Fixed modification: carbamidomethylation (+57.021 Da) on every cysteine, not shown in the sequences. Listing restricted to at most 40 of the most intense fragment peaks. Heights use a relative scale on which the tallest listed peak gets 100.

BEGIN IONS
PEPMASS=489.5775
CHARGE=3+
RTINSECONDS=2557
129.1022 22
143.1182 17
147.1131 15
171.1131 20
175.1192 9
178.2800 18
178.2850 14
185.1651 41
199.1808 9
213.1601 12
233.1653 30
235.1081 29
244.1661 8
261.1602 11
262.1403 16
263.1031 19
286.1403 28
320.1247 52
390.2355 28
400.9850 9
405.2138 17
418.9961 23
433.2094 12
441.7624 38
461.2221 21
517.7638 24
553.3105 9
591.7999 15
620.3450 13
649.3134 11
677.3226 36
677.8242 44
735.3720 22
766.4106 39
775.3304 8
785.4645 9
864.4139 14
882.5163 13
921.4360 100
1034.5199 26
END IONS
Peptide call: LGDFLGEDMVKDK
Conf.: 99%
Also possible: nothing close
Modified residues: none
Theoretical neutral mass: 1465.7123 Da
Precursor error: -1.1 ppm
Share of listed intensity explained: 68%
Backbone bonds with an ion: 11 of 12
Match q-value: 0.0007
Neutral mass: 1465.711 Da
Stretches of unproven order: M9-V10
Ions assigned:
129.10: y1-H2O+
143.12: a2+
147.11: y1+
171.11: b2+
233.17: internal-FL-CO
235.11: internal-DF-CO
261.16: internal-FL
262.14: y2+
263.10: internal-DF
286.14: b3+
320.12: internal-GDF
390.24: y3+
405.21: a4+
433.21: b4+
461.22: y8++
517.76: y9++
620.35: y5+
677.32: y12++
677.82: y12++ iso1
735.37: y6+
864.41: y7+
921.44: y8+
1034.52: y9+

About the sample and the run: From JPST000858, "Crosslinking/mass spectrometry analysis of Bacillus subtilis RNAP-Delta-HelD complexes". Sample details: organism: Bacillus subtilis; material: purified RNA polymerase complex; genotype: RNAP from helD and rpoE (delta) deletion strain; treatment: HelD added; extract: SEC-enriched crosslinked peptides; fraction: SEC fraction 9. The digest was prepared with trypsin. What were the spectra measured on? Orbitrap Fusion Lumos.